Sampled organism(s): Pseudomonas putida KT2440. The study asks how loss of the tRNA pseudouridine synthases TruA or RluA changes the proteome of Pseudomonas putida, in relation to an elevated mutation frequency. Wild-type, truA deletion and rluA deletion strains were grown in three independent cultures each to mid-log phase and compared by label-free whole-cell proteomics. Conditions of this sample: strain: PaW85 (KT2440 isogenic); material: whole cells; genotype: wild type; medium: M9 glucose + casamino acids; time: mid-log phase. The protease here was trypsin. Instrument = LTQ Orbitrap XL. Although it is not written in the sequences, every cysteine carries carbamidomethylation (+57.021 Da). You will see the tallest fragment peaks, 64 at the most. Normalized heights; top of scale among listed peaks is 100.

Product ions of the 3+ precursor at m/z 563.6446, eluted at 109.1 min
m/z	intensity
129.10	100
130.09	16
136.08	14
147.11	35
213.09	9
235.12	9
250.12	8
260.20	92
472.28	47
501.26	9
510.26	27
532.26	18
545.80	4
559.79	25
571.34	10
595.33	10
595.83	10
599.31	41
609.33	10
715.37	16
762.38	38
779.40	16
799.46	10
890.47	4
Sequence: ALREEYKEVVPDLK (secure, 99%)
Modifications: none; Molecular formula: C76H125N19O24; Theoretical neutral mass: 1687.9145 Da; Explained intensity: 87%; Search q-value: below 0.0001; Organism: Pseudomonas putida; Measured neutral mass: 1687.912 Da; Order not fixed by the main ion series: A1-E5, P11-D12
Peaks accounted for: 147.11 [y1], 260.20 [y2], 472.28 [y4], 571.34 [y5], 799.46 [y7], 599.31 [b5], 762.38 [b6], 890.47 [b7], 510.26 [b8^2+], 559.79 [b9^2+], 609.33 [b10^2+], 715.37 [b12^2+], 129.10 [y1-18], 130.09 [y1-17], 501.26 [b8-18^2+], 213.09 [int(PD)], 136.08 [imm Y]